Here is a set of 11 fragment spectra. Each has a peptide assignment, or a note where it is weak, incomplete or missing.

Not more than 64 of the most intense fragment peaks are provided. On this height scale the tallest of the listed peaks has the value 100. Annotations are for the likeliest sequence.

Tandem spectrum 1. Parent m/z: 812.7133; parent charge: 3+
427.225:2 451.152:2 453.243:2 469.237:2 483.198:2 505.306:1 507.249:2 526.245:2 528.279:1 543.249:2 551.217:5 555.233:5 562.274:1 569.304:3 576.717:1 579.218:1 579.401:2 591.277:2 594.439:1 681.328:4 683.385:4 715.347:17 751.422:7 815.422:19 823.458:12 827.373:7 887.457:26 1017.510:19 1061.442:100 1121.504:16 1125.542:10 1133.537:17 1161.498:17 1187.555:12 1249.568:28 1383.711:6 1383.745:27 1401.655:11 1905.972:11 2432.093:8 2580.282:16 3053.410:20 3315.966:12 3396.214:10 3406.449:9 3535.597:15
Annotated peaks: -
Proposed peptide: no peptide assigned

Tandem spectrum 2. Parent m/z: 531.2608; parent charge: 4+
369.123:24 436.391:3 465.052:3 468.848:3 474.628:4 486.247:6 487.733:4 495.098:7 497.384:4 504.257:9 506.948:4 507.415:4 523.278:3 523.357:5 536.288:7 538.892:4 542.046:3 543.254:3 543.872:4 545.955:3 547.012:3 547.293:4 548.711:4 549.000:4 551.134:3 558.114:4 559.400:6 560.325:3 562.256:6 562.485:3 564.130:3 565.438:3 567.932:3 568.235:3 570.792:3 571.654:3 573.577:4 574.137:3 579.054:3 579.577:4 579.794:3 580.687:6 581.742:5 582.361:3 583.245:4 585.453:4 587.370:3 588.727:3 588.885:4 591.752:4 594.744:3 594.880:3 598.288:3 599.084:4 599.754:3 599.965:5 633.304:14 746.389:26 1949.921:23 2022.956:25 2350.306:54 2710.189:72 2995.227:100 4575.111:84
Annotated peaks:
* 486.247 = y4-H2O
* 504.257 = y4
* 562.256 = y9^2
* 633.304 = y5
* 746.389 = y6
* 2022.956 = y18
Proposed peptide: VGQGGTEKEIFDDLEHYGK (0.90)
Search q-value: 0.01
Order not fixed by the main ion series: G2-I10, F11-D13, H16-K19

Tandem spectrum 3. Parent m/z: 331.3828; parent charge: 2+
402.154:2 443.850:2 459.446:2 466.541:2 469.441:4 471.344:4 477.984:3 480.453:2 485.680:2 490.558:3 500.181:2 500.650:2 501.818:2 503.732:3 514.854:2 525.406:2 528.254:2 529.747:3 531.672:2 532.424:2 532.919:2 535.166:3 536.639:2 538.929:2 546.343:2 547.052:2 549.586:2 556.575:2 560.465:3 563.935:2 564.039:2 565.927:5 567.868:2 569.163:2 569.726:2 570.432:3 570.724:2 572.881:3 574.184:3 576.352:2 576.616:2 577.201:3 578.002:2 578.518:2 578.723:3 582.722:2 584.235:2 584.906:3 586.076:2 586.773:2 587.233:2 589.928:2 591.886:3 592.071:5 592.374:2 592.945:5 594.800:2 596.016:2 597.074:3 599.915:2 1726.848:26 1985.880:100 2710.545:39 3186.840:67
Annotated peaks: -
Proposed peptide: unknown

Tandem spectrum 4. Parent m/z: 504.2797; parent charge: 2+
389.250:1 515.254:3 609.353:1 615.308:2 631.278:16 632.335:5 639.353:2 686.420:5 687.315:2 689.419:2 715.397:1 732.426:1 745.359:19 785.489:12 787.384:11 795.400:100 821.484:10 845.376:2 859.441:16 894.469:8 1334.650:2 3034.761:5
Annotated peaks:
* 389.250 = y3
* 615.308 = y5-NH3
* 632.335 = y5
* 795.400 = y6
* 894.469 = y7
Proposed peptide: IVYQDLTR (0.90)
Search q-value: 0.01
Order not fixed by the main ion series: Q4-D5, L6-R8

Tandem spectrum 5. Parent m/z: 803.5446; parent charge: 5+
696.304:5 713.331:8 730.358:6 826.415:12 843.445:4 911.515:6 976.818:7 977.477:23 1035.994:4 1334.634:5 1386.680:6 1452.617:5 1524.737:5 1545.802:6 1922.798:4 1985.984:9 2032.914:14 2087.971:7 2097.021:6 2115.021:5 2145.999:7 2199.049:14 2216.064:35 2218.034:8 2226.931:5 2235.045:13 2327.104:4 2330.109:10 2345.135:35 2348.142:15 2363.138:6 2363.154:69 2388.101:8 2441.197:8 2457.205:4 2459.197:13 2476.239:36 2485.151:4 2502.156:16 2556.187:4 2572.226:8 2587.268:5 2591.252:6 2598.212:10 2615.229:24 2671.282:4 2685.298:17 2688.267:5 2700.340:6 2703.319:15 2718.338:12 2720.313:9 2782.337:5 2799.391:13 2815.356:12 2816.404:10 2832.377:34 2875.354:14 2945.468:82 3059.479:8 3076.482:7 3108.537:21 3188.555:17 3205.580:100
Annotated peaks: -
Proposed peptide: unidentified

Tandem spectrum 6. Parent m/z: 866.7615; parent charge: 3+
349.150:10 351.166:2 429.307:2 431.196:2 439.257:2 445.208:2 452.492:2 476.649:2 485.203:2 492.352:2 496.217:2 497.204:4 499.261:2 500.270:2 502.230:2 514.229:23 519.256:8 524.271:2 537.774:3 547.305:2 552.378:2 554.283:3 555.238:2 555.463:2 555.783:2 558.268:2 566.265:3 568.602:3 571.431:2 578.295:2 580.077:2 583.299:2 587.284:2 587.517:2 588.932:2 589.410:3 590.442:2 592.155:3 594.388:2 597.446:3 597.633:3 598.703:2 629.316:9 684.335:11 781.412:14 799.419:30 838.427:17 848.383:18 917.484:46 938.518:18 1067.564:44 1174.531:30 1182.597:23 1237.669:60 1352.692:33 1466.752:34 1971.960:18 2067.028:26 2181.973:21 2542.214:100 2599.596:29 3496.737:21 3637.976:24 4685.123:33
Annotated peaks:
* 351.166 = y3
* 431.196 = b4-H2O
* 496.217 = y4-H2O
* 497.204 = y4-NH3
* 514.229 = y4
* 684.335 = y6
* 848.383 = b8
* 1971.960 = b18
* 2067.028 = b19-H2O
Proposed peptide: TM(ox)SIGINDPEVLKEELEGIYGQF (0.60)

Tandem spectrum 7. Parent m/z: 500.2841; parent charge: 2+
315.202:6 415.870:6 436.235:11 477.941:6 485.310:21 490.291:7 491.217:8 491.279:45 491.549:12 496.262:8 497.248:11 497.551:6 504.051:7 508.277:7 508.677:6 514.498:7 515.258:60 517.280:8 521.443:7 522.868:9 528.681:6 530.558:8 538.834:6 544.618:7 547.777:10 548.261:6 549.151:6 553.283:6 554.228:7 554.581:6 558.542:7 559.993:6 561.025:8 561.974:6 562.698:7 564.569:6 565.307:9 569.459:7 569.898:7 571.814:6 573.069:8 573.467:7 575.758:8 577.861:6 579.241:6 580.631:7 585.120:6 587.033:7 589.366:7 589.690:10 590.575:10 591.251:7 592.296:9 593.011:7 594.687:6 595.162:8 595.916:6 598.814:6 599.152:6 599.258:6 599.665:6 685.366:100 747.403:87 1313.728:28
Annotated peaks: -
Proposed peptide: unidentified

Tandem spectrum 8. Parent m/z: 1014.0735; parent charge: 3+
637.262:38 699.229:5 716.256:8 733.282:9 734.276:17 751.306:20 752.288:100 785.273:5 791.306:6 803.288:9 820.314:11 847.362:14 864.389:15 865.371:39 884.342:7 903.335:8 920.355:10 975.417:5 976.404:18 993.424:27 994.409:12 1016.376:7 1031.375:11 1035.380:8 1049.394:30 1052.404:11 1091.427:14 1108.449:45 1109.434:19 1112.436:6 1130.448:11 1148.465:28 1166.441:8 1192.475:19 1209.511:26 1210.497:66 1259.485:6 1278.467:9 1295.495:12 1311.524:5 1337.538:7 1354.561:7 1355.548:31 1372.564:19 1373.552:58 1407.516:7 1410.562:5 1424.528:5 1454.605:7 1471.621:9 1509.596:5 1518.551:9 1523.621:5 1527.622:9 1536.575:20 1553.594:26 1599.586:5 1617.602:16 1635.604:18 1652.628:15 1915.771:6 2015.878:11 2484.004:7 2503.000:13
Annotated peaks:
* 637.262 = y5
* 716.256 = b6-NH3
* 733.282 = b6
* 734.276 = y6-NH3
* 751.306 = y6
* 803.288 = b7-NH3
* 820.314 = b7
* 847.362 = y7-NH3
* 864.389 = y7
* 865.371 = y14^2
* 903.335 = b8-H2O
* 975.417 = y8-H2O
* 976.404 = y8-NH3
* 993.424 = y8
* 1091.427 = y9-NH3
* 1108.449 = y9
* 1192.475 = y10-NH3
* 1209.511 = y10
* 1259.485 = y21-H2O^2
* 1354.561 = y11-H2O
* 1355.548 = y11-NH3
* 1372.564 = y11
* 1454.605 = y12-NH3
* 1471.621 = y12
Proposed peptide: MMNQPMSTM(ox)NEEEVYTDEINSEDMR (0.90)
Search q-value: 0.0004
Order not fixed by the main ion series: M1-M6, T8-E11, S21-R25

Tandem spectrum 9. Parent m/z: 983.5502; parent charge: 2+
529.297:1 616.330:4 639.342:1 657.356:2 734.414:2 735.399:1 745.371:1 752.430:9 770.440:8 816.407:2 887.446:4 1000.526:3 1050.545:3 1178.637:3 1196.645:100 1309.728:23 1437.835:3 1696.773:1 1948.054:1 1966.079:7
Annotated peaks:
* 529.297 = y5
* 616.330 = y6
* 639.342 = b6-H2O
* 657.356 = b6
* 745.371 = y7
* 752.430 = b7-H2O
* 770.440 = b7
* 816.407 = y8
* 887.446 = y9
* 1000.526 = y10
* 1178.637 = y12-H2O
* 1196.645 = y12
* 1309.728 = y13
* 1437.835 = y14
* 1966.079 = precursor
Proposed peptide: IATENKIPVIAAESGPVEK (0.99)
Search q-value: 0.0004
Order not fixed by the main ion series: I1-N5, P8-V9, G15-K19

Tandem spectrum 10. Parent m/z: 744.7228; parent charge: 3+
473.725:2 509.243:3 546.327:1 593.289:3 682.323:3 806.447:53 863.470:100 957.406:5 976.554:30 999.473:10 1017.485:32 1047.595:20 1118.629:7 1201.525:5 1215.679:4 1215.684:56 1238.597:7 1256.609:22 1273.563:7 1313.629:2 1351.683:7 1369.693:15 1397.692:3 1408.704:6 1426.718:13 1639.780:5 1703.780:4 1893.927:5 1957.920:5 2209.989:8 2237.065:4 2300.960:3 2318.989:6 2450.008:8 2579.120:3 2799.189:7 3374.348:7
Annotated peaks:
* 473.725 = b8^2
* 509.243 = b9^2
* 546.327 = y5
* 593.289 = b11^2
* 806.447 = y7
* 863.470 = y8
* 976.554 = y9
* 999.473 = b9-H2O
* 1017.485 = b9
* 1047.595 = y10
* 1118.629 = y11
* 1215.679 = y12
* 1238.597 = b12-H2O
* 1256.609 = b12
* 1351.683 = b13-H2O
* 1369.693 = b13
* 1408.704 = b14-H2O
* 1426.718 = b14
Proposed peptide: HEVIHTNDAPAALGPYSQAIK (0.90)
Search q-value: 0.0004
Order not fixed by the main ion series: H1-D8, P15-Y16, S17-K21

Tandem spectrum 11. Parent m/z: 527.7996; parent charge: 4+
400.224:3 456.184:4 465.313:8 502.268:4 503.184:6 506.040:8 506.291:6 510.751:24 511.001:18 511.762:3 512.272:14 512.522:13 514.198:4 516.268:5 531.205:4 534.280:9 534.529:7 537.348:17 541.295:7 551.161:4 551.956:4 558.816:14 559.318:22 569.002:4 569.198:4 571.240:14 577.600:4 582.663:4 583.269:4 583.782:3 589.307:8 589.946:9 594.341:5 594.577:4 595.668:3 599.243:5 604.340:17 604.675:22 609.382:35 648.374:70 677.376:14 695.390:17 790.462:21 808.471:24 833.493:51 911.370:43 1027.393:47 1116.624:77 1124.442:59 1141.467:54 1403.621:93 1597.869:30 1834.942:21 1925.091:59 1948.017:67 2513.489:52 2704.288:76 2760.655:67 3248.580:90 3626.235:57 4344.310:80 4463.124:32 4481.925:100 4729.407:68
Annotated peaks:
* 506.040 = y19^4
* 506.291 = y19^4+i
* 558.816 = y10^2
* 604.340 = y17^3
* 604.675 = y17^3+i
* 648.374 = y6
* 677.376 = b7-H2O
* 695.390 = b7
* 833.493 = y8
* 1116.624 = y10
* 1597.869 = y15
Proposed peptide: SPIGRPSPVTPWGKPALGYK (0.90)
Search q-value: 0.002
Order not fixed by the main ion series: P2-I3, G4-R5, P6-S7, P8-T10, P11-W12, G13-K14, P15-K20

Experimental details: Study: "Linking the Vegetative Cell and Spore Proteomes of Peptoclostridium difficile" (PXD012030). Organism(s): Clostridioides difficile 630. Conditions of this sample: strain: 630; method: 15N metabolic labelling; ZIC-HILIC fractionation; nanoLC FT-ICR MS/MS. For digestion, trypsin was used.